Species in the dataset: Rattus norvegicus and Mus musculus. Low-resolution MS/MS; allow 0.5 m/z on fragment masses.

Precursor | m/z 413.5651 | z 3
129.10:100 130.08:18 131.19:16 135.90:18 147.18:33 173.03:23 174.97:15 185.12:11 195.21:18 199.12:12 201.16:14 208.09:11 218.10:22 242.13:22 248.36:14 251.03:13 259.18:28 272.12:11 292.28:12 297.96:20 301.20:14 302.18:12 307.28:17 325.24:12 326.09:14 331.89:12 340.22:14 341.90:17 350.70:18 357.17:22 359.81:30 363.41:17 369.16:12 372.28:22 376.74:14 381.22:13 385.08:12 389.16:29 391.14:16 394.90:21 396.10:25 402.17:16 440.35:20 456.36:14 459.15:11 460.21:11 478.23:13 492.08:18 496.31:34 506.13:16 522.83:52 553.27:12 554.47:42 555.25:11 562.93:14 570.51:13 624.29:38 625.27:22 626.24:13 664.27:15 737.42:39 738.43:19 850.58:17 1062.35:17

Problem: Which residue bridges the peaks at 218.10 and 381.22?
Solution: Observed difference: 163.12. Matching residue: tyrosine (Y). Residue mass: 163.06.

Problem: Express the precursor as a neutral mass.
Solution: Mass (neutral) 1237.673 Da, computed as (m/z − 1.00728) × 3.

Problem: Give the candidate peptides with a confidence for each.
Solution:
1. LQM[Oxidation]ILKDYAK (99%)

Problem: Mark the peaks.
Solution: 129.10 is y1-H2O, 147.18 is y1, 218.10 is y2, 242.13 is b2, 369.16 is y6 2+, 372.28 is b6 2+, 381.22 is y3, 389.16 is b3, 478.23 is y4-H2O, 496.31 is y4, 554.47 is y9-H2O 2+, 624.29 is y5, 737.42 is y6, 738.43 is y6 isotope, 850.58 is y7

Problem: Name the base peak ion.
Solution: Peak m/z 129.10 -> y1-H2O: the last residue (K), charge 1+ after loss of water.

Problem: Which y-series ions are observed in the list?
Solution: y1, y2, y3, y4, y5, y6 and y7.

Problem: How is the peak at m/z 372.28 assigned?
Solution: The peak at m/z 372.28 is b6 2+: the first 6 residues (LQMILK), charge 2+.